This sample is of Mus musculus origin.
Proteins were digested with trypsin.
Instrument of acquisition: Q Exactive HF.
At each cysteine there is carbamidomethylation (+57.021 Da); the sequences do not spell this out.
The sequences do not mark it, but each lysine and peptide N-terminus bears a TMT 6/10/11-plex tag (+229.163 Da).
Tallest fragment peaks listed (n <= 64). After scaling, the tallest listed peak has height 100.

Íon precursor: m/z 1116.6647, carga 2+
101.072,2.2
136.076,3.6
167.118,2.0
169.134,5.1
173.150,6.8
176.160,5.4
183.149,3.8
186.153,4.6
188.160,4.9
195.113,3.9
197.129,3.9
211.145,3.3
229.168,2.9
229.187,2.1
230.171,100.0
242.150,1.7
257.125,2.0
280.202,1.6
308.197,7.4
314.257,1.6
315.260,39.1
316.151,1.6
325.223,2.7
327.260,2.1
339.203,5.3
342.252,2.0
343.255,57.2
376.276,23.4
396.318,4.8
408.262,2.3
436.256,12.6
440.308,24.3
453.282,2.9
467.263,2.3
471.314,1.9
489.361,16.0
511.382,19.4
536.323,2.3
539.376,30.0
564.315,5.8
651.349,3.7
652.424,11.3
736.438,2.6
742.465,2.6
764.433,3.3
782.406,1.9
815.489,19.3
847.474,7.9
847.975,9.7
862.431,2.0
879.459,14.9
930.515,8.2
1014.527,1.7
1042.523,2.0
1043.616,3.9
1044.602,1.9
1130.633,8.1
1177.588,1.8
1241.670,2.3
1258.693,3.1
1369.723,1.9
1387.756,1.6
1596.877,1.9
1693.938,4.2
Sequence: LPVPPLQQSLDYYLK, 0.99
Mods: only the fixed ones | Molecular formula: C101[13C]8H172N20[15N]2O27 | Calculated monoisotopic mass: 2231.2971 Da | Mass error: +7.9 ppm | Share of listed intensity explained: 83% | Order taken from the database: P5-Q7, S9-L10
Annotated peaks:
101.072,2.2 [imm. Q]
136.076,3.6 [imm. Y]
167.118,2.0 [internal PP-28]
169.134,5.1 [internal PV-28]
173.150,6.8 [?]
176.160,5.4 [?]
183.149,3.8 [internal PL-28]
186.153,4.6 [?]
188.160,4.9 [?]
195.113,3.9 [internal PP]
197.129,3.9 [internal PV]
211.145,3.3 [internal PL]
229.168,2.9 [?]
229.187,2.1 [?]
230.171,100.0 [tag ion]
242.150,1.7 [internal LQ]
257.125,2.0 [internal QQ]
280.202,1.6 [?]
308.197,7.4 [internal PPL]
314.257,1.6 [?]
315.260,39.1 [a1]
316.151,1.6 [internal SLD]
325.223,2.7 [?]
327.260,2.1 [?]
339.203,5.3 [internal PLQ]
342.252,2.0 [?]
343.255,57.2 [b1]
376.276,23.4 [y1]
396.318,4.8 [?]
408.262,2.3 [?]
436.256,12.6 [internal PPLQ]
440.308,24.3 [b2]
453.282,2.9 [?]
467.263,2.3 [internal PLQQ]
471.314,1.9 [?]
489.361,16.0 [y2]
511.382,19.4 [a3]
536.323,2.3 [?]
539.376,30.0 [b3]
564.315,5.8 [internal PPLQQ]
651.349,3.7 [internal PPLQQS]
652.424,11.3 [y3]
736.438,2.6 [?]
742.465,2.6 [?]
764.433,3.3 [?]
782.406,1.9 [?]
815.489,19.3 [y4]
847.474,7.9 [y12^2+]
847.975,9.7 [y12^2+ M+1]
862.431,2.0 [?]
879.459,14.9 [?]
930.515,8.2 [y5]
1014.527,1.7 [?]
1042.523,2.0 [?]
1043.616,3.9 [?]
1044.602,1.9 [?]
1130.633,8.1 [y7]
1177.588,1.8 [?]
1241.670,2.3 [y8-17]
1258.693,3.1 [y8]
1369.723,1.9 [y9-17]
1387.756,1.6 [?]
1596.877,1.9 [y11]
1693.938,4.2 [y12]